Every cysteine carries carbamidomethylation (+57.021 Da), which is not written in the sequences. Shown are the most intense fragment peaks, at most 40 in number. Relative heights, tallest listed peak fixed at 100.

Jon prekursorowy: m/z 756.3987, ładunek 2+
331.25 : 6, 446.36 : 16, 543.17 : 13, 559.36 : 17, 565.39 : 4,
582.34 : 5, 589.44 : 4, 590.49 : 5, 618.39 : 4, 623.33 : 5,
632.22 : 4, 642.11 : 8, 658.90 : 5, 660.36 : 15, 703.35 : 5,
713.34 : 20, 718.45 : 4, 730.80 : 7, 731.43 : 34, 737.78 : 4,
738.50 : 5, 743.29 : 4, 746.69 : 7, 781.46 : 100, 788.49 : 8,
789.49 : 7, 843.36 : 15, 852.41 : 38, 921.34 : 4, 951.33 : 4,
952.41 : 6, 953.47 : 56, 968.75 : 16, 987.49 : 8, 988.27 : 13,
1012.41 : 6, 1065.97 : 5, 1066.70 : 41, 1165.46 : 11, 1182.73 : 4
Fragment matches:
446.36 → b5
559.36 → b6
660.36 → b7
703.35 → a8
713.34 → b8-H2O
731.43 → b8
781.46 → y7
852.41 → y8
953.47 → y9
1066.70 → y10
1165.46 → y11
Call: AFGAVITAPSASYTR - highly likely
Formula: C68H106N18O21
Monoisotopic mass: 1510.7780 Da
Intensity explained: 66%
Precursor neutral mass: 1510.783 Da
Order not fixed by the main ion series: A1-A4, P9-R15

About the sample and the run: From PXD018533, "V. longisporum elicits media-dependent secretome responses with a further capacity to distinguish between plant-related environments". Sample origin: Verticillium longisporum. Sample conditions: strain: Vl43; material: culture supernatant (exoproteome); medium: simulated xylem medium; time: 4 days in test medium after 4 days pre-culture. Digestion protease: trypsin. Note that the data were acquired on LTQ Orbitrap Velos with CID fragmentation. MS2 resolution: low (0.5 m/z tolerance).